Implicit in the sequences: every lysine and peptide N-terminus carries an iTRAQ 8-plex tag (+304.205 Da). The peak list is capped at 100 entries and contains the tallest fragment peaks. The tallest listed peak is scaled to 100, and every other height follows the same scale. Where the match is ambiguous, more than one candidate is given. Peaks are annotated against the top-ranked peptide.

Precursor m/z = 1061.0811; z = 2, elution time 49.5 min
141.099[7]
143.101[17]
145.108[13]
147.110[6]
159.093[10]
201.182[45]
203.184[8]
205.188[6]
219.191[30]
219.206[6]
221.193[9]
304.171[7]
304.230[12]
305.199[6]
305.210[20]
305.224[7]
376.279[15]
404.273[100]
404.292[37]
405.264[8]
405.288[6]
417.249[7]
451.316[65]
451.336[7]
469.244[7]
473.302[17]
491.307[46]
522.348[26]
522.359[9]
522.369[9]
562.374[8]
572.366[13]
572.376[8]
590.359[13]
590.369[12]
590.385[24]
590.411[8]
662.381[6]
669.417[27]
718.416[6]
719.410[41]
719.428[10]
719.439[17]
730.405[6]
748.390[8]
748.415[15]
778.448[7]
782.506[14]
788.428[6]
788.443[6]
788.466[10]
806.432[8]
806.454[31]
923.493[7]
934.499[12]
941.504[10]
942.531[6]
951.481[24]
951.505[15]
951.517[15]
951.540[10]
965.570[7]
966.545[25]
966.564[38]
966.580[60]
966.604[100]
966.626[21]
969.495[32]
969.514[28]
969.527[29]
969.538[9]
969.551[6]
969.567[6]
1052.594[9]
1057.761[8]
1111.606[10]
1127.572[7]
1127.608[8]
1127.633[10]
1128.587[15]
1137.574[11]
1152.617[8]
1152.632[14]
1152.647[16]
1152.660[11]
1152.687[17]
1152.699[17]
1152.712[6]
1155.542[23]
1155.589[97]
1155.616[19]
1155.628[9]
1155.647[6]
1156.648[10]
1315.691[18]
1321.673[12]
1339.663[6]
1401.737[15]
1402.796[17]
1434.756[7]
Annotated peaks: 159.093 imm(W), 305.210 tag ion, 376.279 a1, 404.273 b1, 451.316 y1, 473.302 b2-H2O, 491.307 b2, 522.359 y2, 562.374 a3, 572.376 b3-H2O, 590.385 b3, 669.417 y3, 719.428 b4, 782.506 y4, 788.443 b5-H2O, 806.454 b5, 951.505 b6-H2O, 966.604 y6, 969.514 b6, 1052.594 prec-NH3^2+, 1137.574 b7-H2O, 1152.660 y7, 1155.589 b7, 1321.673 b9-H2O, 1339.663 b9, 1434.756 b10-H2O
Rank 1: VSVESYWPSLFAK (confidence 0.99)
PTMs: only the fixed ones; Formula: C87[13C]14H153N21[15N]2O26; Theoretical neutral mass: 2120.1768 Da; Explained intensity: 41%; Backbone bonds with an ion: 11 of 12; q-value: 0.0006; Species: Arachis hypogaea; Order not shown by the fragments: P8-S9

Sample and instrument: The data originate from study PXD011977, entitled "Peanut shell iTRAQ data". Species: Arachis hypogaea. Conditions of this sample: run type: fraction series; material: shell; extract: high-pH reversed-phase peptide fraction; itraq channels: mixed treatment conditions. Protein cleavage by trypsin. Measured on TripleTOF 5600.